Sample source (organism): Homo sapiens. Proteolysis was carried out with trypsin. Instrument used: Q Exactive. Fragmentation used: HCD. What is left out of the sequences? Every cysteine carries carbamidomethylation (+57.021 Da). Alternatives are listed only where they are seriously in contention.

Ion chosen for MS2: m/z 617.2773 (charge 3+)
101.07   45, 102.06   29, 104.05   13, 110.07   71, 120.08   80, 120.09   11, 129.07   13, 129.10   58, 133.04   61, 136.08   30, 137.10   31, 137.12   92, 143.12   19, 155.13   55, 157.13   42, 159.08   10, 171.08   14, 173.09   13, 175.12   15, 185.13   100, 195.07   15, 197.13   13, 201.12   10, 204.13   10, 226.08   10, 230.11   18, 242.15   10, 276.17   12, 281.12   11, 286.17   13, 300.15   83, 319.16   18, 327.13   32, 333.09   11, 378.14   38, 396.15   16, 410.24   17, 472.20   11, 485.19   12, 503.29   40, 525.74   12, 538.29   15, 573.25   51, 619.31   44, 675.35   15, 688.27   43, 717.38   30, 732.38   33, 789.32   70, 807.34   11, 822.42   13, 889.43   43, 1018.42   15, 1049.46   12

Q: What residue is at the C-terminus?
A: It is arginine (R).

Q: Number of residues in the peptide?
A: The peptide is 15 residues long.

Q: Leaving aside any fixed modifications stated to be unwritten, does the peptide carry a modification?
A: Yes, this peptide has a heavy SILAC label on K2, oxidation on M4 and a heavy SILAC label on R15.

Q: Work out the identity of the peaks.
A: 185.13 (y_1 +R(+10)); 300.15 (y_2 +D); 472.20 (y_4 +GD); 573.25 (y_5 +T); 688.27 (y_6 +D); 789.32 (y_7 +T); 1018.42 (y_9 +TQ); 133.04 (a_1); 101.07 (Imm-Q); 104.05 (Imm-M); 120.08 (Imm-F)

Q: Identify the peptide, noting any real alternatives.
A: CK(+8)QM(ox)FLTQTDTGDDR(+10) 99%

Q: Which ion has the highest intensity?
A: The m/z 185.13 peak is y_1, meaning the last residue (R), charge 1+.

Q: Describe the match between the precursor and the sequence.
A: The mass error is 0.0 ppm, as the calculated m/z is 617.2773.

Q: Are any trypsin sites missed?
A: Count: 0.